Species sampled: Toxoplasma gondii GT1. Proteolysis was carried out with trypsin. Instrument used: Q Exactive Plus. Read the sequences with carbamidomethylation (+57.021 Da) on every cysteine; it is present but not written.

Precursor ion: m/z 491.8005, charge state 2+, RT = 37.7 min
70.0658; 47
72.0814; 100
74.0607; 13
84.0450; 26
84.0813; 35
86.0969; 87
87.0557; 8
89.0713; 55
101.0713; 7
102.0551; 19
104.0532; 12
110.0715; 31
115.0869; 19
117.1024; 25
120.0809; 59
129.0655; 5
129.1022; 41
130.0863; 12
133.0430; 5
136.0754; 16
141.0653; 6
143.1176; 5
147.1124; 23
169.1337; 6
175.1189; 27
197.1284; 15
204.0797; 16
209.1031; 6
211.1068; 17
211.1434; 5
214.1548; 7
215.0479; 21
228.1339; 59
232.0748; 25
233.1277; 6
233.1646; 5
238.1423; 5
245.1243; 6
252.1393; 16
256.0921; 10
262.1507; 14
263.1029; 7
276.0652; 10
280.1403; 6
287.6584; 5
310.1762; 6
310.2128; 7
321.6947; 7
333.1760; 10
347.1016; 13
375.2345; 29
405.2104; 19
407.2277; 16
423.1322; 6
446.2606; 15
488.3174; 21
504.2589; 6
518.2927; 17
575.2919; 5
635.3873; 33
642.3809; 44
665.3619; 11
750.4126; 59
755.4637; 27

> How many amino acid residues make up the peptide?
A total of 9 residues.

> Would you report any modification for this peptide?
Negative.

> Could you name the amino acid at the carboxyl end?
The residue is lysine (K).

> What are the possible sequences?
VQLPVIGEK
Estimated confidence: very strong, 99%

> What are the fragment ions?
147.1124 = y1 | 333.1760 = y3 | 446.2606 = y4 | 642.3809 = y6 | 321.6947 = y6 2+ | 755.4637 = y7 | 228.1339 = b2 | 129.1022 = y1-H2O | 130.0863 = y1-NH3 | 211.1068 = b2-NH3 | 310.2128 = internal LPV | 70.0658 = immonium P | 72.0814 = immonium V | 84.0450 = immonium E-H2O | 84.0813 = immonium K-NH3 | 86.0969 = immonium L/I | 101.0713 = immonium Q | 102.0551 = immonium E

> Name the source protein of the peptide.
Pyruvate kinase (TGGT1_256760, A0A125YPV3), residues 220 to 228.

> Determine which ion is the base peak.
The signal at m/z 72.0814 is annotated immonium V: the immonium ion of valine.

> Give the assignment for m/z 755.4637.
Ion y7 is the peak at m/z 755.4637: the last 7 residues (LPVIGEK), charge 1+.

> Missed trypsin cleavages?
There are none.